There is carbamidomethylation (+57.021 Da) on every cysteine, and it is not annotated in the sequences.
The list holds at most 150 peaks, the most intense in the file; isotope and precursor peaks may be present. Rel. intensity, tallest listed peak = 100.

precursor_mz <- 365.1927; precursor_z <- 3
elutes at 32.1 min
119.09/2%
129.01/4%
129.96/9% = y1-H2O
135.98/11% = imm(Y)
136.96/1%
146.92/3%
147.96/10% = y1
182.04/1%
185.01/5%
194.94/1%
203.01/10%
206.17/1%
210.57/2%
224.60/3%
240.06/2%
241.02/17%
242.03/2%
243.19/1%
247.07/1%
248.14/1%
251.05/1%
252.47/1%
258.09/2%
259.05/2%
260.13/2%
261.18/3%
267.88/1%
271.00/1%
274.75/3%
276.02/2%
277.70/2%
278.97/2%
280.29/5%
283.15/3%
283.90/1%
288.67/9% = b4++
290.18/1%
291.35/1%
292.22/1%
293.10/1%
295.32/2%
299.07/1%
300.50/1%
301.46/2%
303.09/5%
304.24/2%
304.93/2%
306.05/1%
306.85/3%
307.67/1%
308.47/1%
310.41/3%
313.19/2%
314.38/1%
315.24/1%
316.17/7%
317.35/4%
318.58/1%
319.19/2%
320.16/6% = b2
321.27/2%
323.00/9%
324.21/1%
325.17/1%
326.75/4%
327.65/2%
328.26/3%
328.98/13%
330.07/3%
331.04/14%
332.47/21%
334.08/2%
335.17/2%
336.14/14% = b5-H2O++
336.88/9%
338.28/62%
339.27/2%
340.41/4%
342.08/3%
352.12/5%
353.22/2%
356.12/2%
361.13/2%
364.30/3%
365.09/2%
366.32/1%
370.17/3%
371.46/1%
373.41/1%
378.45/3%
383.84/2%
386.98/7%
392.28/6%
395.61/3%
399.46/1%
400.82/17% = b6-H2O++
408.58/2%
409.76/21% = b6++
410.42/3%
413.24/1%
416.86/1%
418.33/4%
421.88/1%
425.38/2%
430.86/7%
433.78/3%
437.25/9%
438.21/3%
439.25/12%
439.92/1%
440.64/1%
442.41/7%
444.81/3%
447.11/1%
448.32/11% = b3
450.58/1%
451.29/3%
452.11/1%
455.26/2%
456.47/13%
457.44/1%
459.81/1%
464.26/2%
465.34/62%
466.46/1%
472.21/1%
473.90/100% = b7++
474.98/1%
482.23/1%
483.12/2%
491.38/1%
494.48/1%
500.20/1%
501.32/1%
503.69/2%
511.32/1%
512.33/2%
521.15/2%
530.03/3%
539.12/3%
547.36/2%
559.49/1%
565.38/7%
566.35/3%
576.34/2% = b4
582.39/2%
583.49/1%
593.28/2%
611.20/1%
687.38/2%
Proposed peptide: YRQKIEQE [near certain, 99%]
Calculated monoisotopic mass: 1092.5564 Da; Intensity explained: 29%; Backbone bonds with an ion: 5 of 7; From protein: Checkpoint signal transducer rad24 (rad24, P42656); Organism: Schizosaccharomyces pombe; Measured neutral mass: 1092.556 Da

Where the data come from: The sample was taken from Schizosaccharomyces pombe OY26. Sample details: strain: oy26; material: whole cell lysate; extract: in-gel digest with GluC. Cleaved with Glu-C. MS/MS on LTQ Orbitrap Elite, fragmentation by CID. MS2 resolution: low (0.5 m/z tolerance).